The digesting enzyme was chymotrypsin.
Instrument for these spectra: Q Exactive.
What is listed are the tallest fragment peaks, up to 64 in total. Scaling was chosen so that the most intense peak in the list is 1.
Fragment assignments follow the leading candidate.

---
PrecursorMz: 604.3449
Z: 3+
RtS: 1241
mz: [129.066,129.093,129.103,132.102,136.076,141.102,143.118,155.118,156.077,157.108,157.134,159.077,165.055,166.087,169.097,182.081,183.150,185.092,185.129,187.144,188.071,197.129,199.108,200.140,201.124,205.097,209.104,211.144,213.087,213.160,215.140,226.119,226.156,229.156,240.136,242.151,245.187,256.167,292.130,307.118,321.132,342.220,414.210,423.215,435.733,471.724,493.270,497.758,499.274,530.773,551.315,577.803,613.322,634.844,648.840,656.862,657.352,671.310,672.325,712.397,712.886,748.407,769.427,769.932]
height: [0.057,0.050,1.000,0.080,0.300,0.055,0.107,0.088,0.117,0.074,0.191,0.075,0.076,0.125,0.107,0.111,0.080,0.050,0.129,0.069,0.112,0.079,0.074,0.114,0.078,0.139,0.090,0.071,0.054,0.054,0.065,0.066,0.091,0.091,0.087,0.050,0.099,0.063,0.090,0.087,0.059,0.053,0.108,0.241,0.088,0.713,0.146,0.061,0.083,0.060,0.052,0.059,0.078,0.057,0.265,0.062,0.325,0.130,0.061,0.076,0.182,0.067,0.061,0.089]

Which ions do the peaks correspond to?
y1 (132.102); y2 (245.187); b3 (414.210); b6 (671.310); b8(2+) (471.724); b10(2+) (577.803); b11(2+) (613.322); b12(2+) (648.840); b13(2+) (712.886); b14(2+) (748.407); internal IAA (256.167)

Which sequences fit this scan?
RQEAADRN(+0.98)VIAAKAALL
Confidence: very strong
Other possibilities: none found

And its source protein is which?
OmpA-like domain-containing protein (NITMOv2_2507, A0A0K2GD97), residues 250 to 266.